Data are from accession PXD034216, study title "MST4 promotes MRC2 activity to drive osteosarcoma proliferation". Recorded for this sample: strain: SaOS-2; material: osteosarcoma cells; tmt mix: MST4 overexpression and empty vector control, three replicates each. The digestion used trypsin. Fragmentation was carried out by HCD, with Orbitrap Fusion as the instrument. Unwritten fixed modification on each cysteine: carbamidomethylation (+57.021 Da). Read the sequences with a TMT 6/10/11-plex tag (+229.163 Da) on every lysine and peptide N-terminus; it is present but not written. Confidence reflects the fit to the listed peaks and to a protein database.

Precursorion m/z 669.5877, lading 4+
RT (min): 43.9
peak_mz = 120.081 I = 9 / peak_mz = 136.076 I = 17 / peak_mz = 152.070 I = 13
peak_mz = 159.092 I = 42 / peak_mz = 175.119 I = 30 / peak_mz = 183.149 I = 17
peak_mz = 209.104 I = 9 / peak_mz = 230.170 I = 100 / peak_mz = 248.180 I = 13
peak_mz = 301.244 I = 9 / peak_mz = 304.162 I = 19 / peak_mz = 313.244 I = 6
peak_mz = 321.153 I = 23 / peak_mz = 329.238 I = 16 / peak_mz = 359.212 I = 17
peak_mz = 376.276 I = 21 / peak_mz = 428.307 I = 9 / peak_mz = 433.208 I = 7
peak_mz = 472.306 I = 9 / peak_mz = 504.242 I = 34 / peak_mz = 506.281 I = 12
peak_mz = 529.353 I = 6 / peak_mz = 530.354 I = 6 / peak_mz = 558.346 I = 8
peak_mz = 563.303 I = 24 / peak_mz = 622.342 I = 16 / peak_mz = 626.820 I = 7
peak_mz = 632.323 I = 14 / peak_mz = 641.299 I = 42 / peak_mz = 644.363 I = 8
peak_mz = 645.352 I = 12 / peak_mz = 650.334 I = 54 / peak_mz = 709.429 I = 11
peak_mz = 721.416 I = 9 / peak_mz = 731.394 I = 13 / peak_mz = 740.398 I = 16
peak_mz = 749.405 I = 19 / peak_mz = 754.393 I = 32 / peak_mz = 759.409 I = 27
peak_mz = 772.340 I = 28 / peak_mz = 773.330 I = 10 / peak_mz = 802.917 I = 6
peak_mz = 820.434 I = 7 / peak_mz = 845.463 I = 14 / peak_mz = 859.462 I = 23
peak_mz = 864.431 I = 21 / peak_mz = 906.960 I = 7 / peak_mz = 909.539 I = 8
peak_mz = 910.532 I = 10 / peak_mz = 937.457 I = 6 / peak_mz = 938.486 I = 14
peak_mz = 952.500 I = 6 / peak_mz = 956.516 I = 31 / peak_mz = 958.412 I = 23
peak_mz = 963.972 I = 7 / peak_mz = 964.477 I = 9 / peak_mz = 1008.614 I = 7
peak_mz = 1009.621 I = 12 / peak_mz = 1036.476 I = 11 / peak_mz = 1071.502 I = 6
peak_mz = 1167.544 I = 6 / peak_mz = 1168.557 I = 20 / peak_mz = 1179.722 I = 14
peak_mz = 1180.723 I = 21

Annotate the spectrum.
120.081  immonium F
159.092  immonium W
175.119  y1
209.104  HA internal
230.170  intact tag
304.162  y2
321.153  y5++
359.212  b1
433.208  y3
472.306  NK internal
504.242  y4
506.281  b2
563.303  b3
622.342  a4
632.323  b4-H2O
641.299  y5
650.334  b4
731.394  b5-H2O
749.405  b5
754.393  b10++
772.340  y6
802.917  b11++
820.434  y11++
859.462  b12++
864.431  b6
952.500  b13++
958.412  y7
963.972  y14++
964.477  y14++ isotope
1036.476  b8
1071.502  y8
1168.557  y9

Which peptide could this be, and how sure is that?
EFGSVN[Deamidated]GDNKPIWMHAEER
Match probability: 95%